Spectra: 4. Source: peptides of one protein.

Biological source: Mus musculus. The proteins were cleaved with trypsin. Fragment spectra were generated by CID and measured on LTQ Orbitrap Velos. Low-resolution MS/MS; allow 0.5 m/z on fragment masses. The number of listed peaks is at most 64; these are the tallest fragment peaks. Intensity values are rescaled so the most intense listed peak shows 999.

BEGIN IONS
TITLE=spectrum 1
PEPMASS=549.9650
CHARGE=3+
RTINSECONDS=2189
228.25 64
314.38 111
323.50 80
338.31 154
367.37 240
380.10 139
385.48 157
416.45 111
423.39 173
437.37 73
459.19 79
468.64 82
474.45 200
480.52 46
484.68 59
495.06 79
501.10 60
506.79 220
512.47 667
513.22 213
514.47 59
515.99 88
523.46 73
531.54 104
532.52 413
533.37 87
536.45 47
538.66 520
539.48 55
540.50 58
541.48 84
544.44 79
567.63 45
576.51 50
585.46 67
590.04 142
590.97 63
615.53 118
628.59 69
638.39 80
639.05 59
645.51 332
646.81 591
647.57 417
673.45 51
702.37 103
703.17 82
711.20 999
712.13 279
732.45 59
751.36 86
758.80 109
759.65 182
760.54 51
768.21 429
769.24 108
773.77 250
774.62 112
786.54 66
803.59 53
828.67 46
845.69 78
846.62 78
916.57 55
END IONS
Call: INKNDFASLNDLKR - 0.99
Peak identities: y3 = 416.45 | y4 = 531.54 | y5 = 645.51 | y5^2+ = 323.50 | y6^2+ = 380.10 | y7 = 845.69 | y7^2+ = 423.39 | y8 = 916.57 | y9^2+ = 532.52 | y10^2+ = 590.04 | y11^2+ = 646.81 | y12^2+ = 711.20 | y13^2+ = 768.21 | y13^3+ = 512.47 | b2 = 228.25 | b5 = 585.46 | b6 = 732.45 | b7 = 803.59 | b12^2+ = 673.45 | y4-NH3 = 514.47 | b3-H2O = 338.31

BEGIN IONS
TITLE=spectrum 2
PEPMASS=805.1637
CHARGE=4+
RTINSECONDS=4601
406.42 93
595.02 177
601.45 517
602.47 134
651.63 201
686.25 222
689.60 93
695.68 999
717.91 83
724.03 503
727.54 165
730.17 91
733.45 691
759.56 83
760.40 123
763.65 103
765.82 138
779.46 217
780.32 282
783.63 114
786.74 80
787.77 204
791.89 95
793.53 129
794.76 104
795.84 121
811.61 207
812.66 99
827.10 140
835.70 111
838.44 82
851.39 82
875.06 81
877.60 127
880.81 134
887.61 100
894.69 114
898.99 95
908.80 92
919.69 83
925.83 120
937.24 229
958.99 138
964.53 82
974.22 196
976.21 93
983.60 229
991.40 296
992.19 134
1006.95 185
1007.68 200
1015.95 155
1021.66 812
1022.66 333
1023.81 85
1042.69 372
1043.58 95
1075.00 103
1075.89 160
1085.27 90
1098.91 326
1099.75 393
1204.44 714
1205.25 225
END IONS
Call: DMYDLHHLYITDNSLDHIPLPLPESLR - 0.90
Peak identities: y5 = 601.45 | y7 = 811.61 | y9 = 1021.66 | y16^2+ = 908.80 | y18^2+ = 1015.95 | b9^2+ = 595.02 | b10^2+ = 651.63 | b16^2+ = 974.22 | b17^2+ = 1042.69 | b17^3+ = 695.68 | b18^2+ = 1098.91 | b18^3+ = 733.45 | b20^2+ = 1204.44 | y5 isotope = 602.47 | y7 isotope = 812.66 | y9 isotope = 1022.66

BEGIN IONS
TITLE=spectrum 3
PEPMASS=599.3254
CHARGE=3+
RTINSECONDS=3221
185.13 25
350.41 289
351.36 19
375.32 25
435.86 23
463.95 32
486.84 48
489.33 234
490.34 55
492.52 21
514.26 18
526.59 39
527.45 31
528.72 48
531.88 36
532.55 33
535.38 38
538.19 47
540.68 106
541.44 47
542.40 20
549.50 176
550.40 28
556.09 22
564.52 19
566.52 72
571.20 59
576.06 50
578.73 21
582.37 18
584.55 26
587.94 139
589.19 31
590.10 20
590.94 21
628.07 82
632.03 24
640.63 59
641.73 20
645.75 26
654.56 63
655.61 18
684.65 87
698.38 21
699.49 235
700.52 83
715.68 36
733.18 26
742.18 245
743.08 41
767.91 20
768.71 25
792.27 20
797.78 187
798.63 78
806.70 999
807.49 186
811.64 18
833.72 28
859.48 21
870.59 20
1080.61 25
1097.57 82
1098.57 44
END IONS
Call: ALEDIRLDGNPINLSR - 0.99
Peak identities: y3 = 375.32 | y4 = 489.33 | y6 = 699.49 | y8 = 870.59 | y8^2+ = 435.86 | y11^2+ = 628.07 | y12^2+ = 684.65 | y13^2+ = 742.18 | y14^2+ = 806.70 | b2 = 185.13 | b6 = 698.38 | b8^2+ = 463.95 | b9^2+ = 492.52 | b10 = 1097.57 | b10^2+ = 549.50 | b12^2+ = 654.56 | b14^2+ = 767.91 | y14-H2O^2+ or y14-NH3^2+ = 797.78 | y4 isotope = 490.34 | y6 isotope = 700.52

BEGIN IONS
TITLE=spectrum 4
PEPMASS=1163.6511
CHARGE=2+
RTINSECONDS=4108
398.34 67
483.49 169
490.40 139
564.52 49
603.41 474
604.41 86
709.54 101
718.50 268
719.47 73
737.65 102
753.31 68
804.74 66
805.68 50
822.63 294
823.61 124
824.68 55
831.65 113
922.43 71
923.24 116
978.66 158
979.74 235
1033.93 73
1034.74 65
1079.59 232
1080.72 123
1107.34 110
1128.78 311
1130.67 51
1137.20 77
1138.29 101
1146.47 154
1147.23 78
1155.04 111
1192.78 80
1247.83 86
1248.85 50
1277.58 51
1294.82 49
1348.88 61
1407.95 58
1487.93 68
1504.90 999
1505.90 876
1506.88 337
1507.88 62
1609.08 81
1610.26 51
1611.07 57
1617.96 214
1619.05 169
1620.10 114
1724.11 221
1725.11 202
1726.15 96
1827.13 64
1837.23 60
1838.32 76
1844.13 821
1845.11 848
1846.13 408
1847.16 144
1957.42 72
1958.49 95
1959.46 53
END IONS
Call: IKQLPELPNTLTFIDISNNR - 0.90
Peak identities: y4 = 490.40 | y5 = 603.41 | y6 = 718.50 | y7 = 831.65 | y8 = 978.66 | y9 = 1079.59 | y10 = 1192.78 | y12 = 1407.95 | y13 = 1504.90 | y13^2+ = 753.31 | y14 = 1617.96 | y16 = 1844.13 | y19^2+ = 1107.34 | b4 = 483.49 | b6 = 709.54 | b7 = 822.63 | b9 = 1033.93 | b11 = 1247.83 | b12 = 1348.88 | b14 = 1609.08 | b15 = 1724.11 | b16 = 1837.23 | y13-NH3 = 1487.93 | y16-NH3 = 1827.13 | b7-H2O = 804.74 | prec-H2O^2+ = 1155.04 | y5 isotope = 604.41 | y6 isotope = 719.47 | b7 isotope = 823.61 | y9 isotope = 1080.72 | b11 isotope = 1248.85 | y13 isotope = 1505.90 | b14 isotope = 1610.26 | y14 isotope = 1619.05 | b15 isotope = 1725.11 | b16 isotope = 1838.32 | y16 isotope = 1845.11

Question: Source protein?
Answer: Epiphycan (Epyc, P70186).

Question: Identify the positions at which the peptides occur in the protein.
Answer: INKNDFASLNDLKR (158-171), IKQLPELPNTLTFIDISNNR (203-222), DMYDLHHLYITDNSLDHIPLPLPESLR (235-261), ALEDIRLDGNPINLSR (290-305).

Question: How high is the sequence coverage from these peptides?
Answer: 24% coverage, from 77 of 322 residues.